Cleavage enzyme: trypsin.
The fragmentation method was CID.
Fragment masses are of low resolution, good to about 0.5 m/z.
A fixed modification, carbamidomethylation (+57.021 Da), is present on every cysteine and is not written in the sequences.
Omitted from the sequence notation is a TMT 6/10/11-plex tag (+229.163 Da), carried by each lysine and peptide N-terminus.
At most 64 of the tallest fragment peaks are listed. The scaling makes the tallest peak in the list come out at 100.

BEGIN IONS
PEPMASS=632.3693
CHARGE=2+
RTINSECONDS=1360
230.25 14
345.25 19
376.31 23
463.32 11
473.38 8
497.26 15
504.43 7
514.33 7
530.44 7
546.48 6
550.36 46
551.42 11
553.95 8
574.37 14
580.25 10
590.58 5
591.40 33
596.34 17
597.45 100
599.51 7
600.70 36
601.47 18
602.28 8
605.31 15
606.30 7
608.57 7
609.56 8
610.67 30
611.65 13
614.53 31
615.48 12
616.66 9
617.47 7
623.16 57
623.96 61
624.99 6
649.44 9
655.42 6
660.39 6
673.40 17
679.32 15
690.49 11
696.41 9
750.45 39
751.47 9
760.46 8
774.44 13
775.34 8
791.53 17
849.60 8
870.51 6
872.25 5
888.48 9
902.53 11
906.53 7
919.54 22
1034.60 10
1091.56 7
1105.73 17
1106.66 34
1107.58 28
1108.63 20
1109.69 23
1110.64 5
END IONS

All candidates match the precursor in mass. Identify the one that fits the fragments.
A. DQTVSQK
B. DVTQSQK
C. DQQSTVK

Selected: A, DQTVSQK. Matching b and y ions: 12 for A, 8 for B and 7 for C.

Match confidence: 99%
Peak labels:
| m/z | ion |
|---|---|
| 623.16 | precursor-H2O++ |
| 591.40 | y3 |
| 376.31 | y1 |
| 919.54 | y6 |
| 345.25 | b1 |
| 673.40 | b4 |
| 791.53 | y5 |
| 574.37 | b3 |
| 774.44 | y5-NH3 |
| 690.49 | y4 |
| 902.53 | y6-NH3 |
| 888.48 | b6 |
| 473.38 | b2 |
| 775.34 | y5-NH3 isotope |
| 760.46 | b5 |
| 504.43 | y2 |
| 655.42 | b4-H2O |
| 870.51 | b6-H2O |
| 546.48 | a3 |